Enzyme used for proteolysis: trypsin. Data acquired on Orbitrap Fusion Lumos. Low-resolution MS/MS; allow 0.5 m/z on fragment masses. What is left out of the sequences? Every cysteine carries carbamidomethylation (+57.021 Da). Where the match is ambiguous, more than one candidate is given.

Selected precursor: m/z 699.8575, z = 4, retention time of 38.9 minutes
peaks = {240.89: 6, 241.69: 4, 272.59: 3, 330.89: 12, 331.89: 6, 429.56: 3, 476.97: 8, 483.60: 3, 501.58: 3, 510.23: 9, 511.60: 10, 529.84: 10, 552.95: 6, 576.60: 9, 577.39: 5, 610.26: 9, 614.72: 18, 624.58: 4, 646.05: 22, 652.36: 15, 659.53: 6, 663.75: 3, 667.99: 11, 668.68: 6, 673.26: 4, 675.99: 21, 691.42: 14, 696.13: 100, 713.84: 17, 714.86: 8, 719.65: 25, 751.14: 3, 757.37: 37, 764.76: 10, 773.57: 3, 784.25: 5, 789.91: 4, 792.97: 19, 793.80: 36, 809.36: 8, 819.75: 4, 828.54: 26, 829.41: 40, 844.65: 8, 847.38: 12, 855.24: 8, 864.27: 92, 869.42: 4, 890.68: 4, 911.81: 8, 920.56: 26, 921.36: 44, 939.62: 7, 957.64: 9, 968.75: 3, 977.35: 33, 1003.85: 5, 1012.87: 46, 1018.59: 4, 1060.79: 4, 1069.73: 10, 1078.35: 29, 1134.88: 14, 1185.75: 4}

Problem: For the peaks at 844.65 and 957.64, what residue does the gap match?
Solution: For a gap of 112.99, the match is leucine or isoleucine (L/I), with residue mass 113.08.

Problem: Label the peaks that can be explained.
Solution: [(659.53, "y5"), (921.36, "y7"), (1018.59, "y8"), (764.76, "y13 2+"), (792.97, "y14 2+"), (828.54, "y15 2+"), (864.27, "y16 2+"), (576.60, "y16 3+"), (920.56, "y17 2+"), (977.35, "y18 2+"), (1012.87, "y19 2+"), (1078.35, "y20 2+"), (1134.88, "y21 2+"), (847.38, "y24 3+"), (773.57, "b7"), (844.65, "b8"), (957.64, "b9"), (1069.73, "b21 2+"), (939.62, "b9-H2O"), (510.23, "y13 3+ or y8 2+"), (713.84, "y12 2+ or b21 3+")]

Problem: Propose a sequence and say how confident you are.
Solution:
1. EKDGVLMALLAAGTHAAEPFDNRVDR (confident, 99%)

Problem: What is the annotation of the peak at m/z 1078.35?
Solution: The peak at m/z 1078.35 is the ion y20 2+, which here means the last 20 residues (MALLAAGTHAAEPFDNRVDR), charge 2+.

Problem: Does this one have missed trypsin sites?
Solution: missed=2; after K2 and R23.